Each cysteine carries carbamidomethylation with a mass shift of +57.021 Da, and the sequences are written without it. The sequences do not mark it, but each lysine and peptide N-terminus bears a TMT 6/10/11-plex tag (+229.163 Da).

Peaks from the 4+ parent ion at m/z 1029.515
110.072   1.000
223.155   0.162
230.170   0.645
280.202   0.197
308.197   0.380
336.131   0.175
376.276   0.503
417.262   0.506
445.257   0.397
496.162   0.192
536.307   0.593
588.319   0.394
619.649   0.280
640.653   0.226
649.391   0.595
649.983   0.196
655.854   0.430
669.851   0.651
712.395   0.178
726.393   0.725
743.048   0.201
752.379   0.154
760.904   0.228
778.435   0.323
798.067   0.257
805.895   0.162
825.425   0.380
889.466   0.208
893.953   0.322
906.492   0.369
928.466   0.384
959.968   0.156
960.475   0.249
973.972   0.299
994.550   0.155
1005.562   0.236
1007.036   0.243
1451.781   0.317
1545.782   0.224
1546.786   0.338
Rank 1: ESEKENYLSEHCPPLHIPGSMSEVQELCK - probable, 90%
Mods: only the fixed ones
Molecular formula: C169[13C]12H287N42[15N]3O57S3
Share of listed intensity explained: 63%
Bonds covered: 9 of 28
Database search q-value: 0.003
From protein: Troponin I, fast skeletal muscle (Tnni2, P13412)
Stretches of unproven order: E1-N6, S9-E23
Annotation: 110.072 = immonium H, 230.170 = tag ion, 308.197 = internal PPL, 376.276 = y1+, 445.257 = internal PPLH, 536.307 = y2+, 588.319 = b6++, 649.391 = y3+, 669.851 = b7++, 726.393 = b8++, 760.904 = b9-H2O++, 778.435 = y4+, 825.425 = b10-H2O++, 889.466 = y5-NH3+, 893.953 = b11-H2O++, 906.492 = y5+, 973.972 = b12-H2O++, 1005.562 = y6+, 1451.781 = b8+

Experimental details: organism=Mus musculus. Sample conditions: strain: C57BL/6 background; material: tibialis anterior muscle; health: mixed: healthy and Duchenne muscular dystrophy models; time: 16 weeks of age; multiplexed genotypes: wild type, mdx, mdx52 (3 mice each); fraction: IEF fraction 64. Digestion: trypsin. Which instrument and fragmentation? Q Exactive and HCD.